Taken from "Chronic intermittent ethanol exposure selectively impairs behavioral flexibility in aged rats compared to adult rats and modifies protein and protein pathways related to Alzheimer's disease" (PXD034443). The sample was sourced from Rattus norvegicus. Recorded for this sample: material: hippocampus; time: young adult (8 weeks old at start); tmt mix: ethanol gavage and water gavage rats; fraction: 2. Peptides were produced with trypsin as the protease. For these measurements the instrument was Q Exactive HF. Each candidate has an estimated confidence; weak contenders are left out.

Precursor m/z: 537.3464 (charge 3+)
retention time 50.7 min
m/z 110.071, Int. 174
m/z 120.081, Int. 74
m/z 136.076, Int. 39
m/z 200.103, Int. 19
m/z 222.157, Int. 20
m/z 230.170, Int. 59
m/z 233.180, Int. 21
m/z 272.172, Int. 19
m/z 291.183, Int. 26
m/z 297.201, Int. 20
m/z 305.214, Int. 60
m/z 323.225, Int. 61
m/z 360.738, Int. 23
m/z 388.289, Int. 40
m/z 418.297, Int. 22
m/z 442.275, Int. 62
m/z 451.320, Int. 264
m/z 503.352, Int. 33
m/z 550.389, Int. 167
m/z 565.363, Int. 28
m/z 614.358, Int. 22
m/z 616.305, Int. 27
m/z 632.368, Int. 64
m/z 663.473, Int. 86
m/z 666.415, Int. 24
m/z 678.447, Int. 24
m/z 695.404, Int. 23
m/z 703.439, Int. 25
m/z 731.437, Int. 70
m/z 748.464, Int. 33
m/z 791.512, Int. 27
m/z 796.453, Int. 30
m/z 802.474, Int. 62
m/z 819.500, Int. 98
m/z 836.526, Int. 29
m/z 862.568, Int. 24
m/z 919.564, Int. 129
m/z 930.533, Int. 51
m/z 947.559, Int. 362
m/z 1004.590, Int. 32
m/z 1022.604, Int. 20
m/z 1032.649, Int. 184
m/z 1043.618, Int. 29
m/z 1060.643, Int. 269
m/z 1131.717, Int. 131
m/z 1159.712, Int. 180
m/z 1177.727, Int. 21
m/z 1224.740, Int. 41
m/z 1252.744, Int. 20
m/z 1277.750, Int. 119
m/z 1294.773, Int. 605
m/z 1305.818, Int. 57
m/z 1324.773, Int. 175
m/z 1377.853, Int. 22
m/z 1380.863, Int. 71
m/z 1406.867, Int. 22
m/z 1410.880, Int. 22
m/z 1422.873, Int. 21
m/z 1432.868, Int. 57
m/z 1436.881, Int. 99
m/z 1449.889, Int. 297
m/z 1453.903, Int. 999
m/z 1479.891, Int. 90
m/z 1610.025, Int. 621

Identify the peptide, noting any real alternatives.
(tmtpro)-RSTVAQLVK(tmtpro), near certain

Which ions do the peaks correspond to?
305.214 = intact tag | 451.320 = y1+ | 550.389 = y2+ | 632.368 = b3-NH3+ | 663.473 = y3+ | 731.437 = b4-NH3+ | 748.464 = b4+ | 802.474 = b5-NH3+ | 819.500 = b5+ | 862.568 = y5+ | 919.564 = a6+ | 930.533 = b6-NH3+ | 947.559 = b6+ | 1032.649 = a7+ | 1043.618 = b7-NH3+ | 1060.643 = b7+ | 1131.717 = a8+ | 1159.712 = b8+ | 1610.025 = precursor+

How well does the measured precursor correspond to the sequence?
We calculate m/z 537.3464, so the error is +0.1 ppm.

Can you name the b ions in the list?
b4, b5, b6, b7 and b8.

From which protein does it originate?
ATP synthase F(1) complex subunit alpha, mitochondrial (Atp5f1a, P15999), residues 253 to 261; number of other genes with the same peptide: 1.

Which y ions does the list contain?
y1, y2, y3 and y5.